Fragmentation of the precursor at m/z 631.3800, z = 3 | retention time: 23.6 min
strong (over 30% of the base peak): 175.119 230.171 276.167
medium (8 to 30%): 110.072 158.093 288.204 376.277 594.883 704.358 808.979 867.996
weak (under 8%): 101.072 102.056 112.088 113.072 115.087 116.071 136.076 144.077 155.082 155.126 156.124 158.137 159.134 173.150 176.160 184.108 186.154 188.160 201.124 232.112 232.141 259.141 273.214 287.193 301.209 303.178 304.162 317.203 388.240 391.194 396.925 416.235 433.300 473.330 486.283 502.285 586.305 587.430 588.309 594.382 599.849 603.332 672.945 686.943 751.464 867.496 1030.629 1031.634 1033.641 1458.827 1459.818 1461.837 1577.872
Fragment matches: 276.167 [y2] | 230.171 [tag ion] | 175.119 [y1] | 594.883 [b4²⁺] | 808.979 [b8²⁺] | 704.358 [y6] | 158.093 [y1-NH3] | 259.141 [y2-NH3] | 112.088 [immonium R-NH3] | 751.464 [b7²⁺] | 686.943 [b6²⁺] | 587.430 [b1] | 102.056 [immonium E] | 391.194 [y3]
Peptide candidates:
1. (+229.16)-K(+229.16)K(+229.16)EDALEDTR | 0.90
Molecular formula: C73[13C]12H145N18[15N]3O26 | Error: +10.5 ppm | Share of listed intensity explained: 54% | Bonds covered: 6 of 9 | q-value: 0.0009 | Species: Mus musculus | Residues whose order the peaks leave open: K2-D4, A5-L6

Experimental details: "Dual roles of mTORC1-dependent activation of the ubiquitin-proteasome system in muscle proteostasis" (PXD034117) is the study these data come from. Sample source (organism): Mus musculus. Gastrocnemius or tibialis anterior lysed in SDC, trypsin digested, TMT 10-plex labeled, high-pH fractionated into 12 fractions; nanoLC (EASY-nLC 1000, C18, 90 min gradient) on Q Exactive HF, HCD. Sample conditions: material: skeletal muscle. The digestion used trypsin. Instrument used: Q Exactive HF.